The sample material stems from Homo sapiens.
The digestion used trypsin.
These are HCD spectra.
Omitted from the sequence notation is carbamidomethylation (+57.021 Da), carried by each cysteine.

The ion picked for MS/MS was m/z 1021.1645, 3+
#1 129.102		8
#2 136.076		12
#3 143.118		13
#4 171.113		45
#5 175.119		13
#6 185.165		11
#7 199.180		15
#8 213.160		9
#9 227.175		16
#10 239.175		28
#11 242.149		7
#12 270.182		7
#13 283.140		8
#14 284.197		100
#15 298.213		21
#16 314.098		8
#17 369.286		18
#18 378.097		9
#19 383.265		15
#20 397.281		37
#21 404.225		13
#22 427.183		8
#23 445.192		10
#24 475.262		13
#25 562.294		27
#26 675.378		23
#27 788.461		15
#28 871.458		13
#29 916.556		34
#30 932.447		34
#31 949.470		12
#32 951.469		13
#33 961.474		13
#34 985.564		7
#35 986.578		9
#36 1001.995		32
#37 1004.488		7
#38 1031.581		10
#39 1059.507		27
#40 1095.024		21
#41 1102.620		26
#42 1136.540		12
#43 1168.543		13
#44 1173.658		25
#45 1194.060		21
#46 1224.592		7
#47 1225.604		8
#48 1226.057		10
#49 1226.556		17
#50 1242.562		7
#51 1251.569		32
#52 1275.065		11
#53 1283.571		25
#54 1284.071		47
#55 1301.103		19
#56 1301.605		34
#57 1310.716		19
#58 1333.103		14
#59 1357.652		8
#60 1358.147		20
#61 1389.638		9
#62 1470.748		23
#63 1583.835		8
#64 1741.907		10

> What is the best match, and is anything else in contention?
VAILVDDM(+15.99)ADTCGTICHAADKLLSAGATR (very high, 99%)

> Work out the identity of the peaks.
175.12 -> y1 | 404.23 -> y4 | 475.26 -> y5 | 562.29 -> y6 | 675.38 -> y7 | 788.46 -> y8 | 916.56 -> y9 | 1031.58 -> y10 | 1102.62 -> y11 | 1173.66 -> y12 | 1310.72 -> y13 | 1470.75 -> y14 | 1583.84 -> y15 | 1741.91 -> y17 | 871.46 -> y17++ | 951.47 -> y18++ | 1002.00 -> y19++ | 1095.02 -> y21++ | 1168.54 -> y22++ | 1226.06 -> y23++ | 1283.57 -> y24++ | 1333.10 -> y25++ | 1389.64 -> y26++ | 171.11 -> b2 | 284.20 -> b3 | 397.28 -> b4 | 1059.51 -> b10 | 1194.06 -> b22++ | 1358.15 -> b26++ | 1136.54 -> y22-CH4SO++ | 1251.57 -> y24-CH4SO++ | 1275.07 -> y24-NH3++ | 1301.10 -> y25-CH4SO++ | 1357.65 -> y26-CH4SO++ | 143.12 -> a2 | 369.29 -> a4 | 185.17 -> internal-LV-CO | 199.18 -> internal-IL-CO | 213.16 -> internal-LV | 227.18 -> internal-IL | 298.21 -> internal-AIL | 378.10 -> internal-DDM(+15.99) | 1226.56 -> y23++ isotope | 1284.07 -> y24++ isotope | 1301.61 -> y25-CH4SO++ isotope

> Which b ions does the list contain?
b2, b3, b4, b10, b22 and b26.